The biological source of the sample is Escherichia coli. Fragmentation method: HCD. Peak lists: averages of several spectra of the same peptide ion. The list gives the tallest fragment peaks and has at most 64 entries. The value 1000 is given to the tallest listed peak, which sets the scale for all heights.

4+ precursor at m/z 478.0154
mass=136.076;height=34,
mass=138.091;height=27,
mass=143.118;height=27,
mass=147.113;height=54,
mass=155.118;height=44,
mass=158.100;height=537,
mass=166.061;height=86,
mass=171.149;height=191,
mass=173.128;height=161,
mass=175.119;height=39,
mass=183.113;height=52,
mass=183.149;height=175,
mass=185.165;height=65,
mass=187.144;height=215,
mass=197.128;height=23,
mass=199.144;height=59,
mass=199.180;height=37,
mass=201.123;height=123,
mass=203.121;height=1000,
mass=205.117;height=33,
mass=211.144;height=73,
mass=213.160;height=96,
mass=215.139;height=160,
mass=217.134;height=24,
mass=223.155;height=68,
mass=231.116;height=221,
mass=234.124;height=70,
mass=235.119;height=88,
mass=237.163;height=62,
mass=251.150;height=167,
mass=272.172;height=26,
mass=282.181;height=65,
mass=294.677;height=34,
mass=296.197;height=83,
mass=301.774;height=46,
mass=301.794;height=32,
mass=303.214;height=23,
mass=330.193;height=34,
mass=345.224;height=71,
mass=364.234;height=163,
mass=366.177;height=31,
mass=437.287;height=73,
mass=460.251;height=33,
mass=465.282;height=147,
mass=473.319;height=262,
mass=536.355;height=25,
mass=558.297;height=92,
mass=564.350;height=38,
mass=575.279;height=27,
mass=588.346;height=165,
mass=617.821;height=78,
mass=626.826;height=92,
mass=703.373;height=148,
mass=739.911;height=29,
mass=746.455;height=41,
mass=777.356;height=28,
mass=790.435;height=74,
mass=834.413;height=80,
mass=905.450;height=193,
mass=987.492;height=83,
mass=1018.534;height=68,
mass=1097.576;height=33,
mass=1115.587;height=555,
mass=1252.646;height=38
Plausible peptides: unassigned